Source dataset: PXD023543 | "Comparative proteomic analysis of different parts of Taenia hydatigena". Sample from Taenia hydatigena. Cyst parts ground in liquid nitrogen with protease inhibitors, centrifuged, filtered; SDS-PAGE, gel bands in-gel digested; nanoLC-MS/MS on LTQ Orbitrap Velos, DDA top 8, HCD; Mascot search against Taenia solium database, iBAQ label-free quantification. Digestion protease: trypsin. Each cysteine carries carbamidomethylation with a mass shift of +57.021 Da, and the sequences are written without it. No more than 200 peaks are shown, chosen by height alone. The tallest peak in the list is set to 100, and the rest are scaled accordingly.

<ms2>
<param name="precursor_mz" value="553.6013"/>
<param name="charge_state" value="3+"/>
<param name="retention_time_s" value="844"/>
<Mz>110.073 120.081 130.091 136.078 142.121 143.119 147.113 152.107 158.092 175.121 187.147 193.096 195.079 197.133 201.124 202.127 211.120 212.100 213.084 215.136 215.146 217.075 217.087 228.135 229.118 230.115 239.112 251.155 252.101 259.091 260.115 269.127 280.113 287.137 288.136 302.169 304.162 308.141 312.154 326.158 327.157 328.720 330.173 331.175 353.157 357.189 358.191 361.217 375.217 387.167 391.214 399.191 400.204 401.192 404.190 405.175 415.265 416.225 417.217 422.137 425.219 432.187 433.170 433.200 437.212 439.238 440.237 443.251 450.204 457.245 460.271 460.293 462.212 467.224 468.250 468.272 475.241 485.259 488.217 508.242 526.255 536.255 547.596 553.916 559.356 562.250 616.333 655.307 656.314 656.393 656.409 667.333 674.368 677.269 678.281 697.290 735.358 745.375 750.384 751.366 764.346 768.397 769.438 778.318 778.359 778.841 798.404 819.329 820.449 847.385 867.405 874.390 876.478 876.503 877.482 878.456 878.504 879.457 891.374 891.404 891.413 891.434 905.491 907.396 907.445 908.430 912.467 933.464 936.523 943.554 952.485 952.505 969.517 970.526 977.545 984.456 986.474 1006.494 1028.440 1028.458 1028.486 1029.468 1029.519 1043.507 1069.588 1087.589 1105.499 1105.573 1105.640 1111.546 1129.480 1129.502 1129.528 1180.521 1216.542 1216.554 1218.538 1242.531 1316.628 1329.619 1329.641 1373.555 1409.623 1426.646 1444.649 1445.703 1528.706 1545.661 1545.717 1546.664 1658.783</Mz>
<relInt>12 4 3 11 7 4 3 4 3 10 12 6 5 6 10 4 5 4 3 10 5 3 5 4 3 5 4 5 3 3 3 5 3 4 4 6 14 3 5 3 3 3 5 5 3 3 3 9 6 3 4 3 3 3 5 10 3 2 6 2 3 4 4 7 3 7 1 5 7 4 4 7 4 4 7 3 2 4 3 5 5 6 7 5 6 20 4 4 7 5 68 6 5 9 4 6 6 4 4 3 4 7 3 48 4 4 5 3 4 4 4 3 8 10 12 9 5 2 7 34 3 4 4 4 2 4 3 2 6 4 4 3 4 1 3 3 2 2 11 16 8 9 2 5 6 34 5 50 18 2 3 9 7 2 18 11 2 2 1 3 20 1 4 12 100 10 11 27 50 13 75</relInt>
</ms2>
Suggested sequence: LTDLSTHLTDEEER, 99%
Mods: none | Chemical formula: C68H111N19O29 | Theoretical neutral mass: 1657.7795 Da | Error: +1.5 ppm | Explained intensity: 43% | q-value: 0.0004 | Source protein: Myosin-11 (TcWFU_007786, A0ABR4QE06) | Neutral mass: 1657.782 Da | Residues whose order the peaks leave open: none
Identified fragments: imm(H) (110.073), y1-17 (158.092), y1 (175.121), a2 (187.147), int LS (201.124), int TH-28 (211.120), b2 (215.136), int DL (229.118), int TH (239.112), int EE (259.091), y2-17 (287.137), a3 (302.169), y2 (304.162), b3-18 (312.154), y3 (433.200), b4 (443.251), int HLTD (467.224), precursor-18(3+) (547.596), y4 (562.250), y11-18(2+) (656.314), y5 (677.269), b7-18 (750.384), y13-18(2+) (764.346), b7 (768.397), y6 (778.318), y7-17 (874.390), y7 (891.404), y8 (1028.458), y8 iso1 (1029.468), y9 (1129.502), y10 (1216.542), y11 (1329.641), y12-18 (1426.646), y12 (1444.649), y13-17 (1528.706), y13 (1545.717), precursor (1658.783)